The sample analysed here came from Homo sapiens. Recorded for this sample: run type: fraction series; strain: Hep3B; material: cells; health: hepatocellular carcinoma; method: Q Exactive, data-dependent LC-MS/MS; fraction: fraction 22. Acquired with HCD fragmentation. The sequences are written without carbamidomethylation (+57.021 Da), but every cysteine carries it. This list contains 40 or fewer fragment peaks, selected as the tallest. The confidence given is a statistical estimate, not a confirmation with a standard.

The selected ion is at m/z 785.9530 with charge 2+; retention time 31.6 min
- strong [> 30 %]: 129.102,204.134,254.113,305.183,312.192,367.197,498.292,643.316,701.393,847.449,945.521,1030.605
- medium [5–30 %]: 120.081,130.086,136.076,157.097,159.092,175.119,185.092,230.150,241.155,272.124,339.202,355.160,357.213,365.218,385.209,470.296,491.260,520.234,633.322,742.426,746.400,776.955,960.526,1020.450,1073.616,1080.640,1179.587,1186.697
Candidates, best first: {"SPSILKPFPLWTGK": 0.99}
Mods: none
Molecular formula: C77H119N17O18
Calculated mass: 1569.8919 Da
Bonds covered: 9 of 13
Source protein: DNA-directed RNA polymerase I subunit RPA1 (POLR1A, O95602)
Protein positions: 672-685
Precursor neutral mass: 1569.891 Da
Marked peaks: 120.081 F immonium, 129.102 y_1-H2O, 130.086 y_1-NH3, 157.097 a_2, 159.092 W immonium, 185.092 b_2, 204.134 y_2, 254.113 b_3-H2O, 272.124 b_3, 305.183 y_3, 357.213 a_4, 367.197 b_4-H2O, 385.209 b_4, 470.296 a_5, 491.260 y_4, 498.292 b_5, 701.393 y_6, 776.955 p-H2O++, 945.521 y_8, 1073.616 y_9, 1080.640 b_10, 1186.697 y_10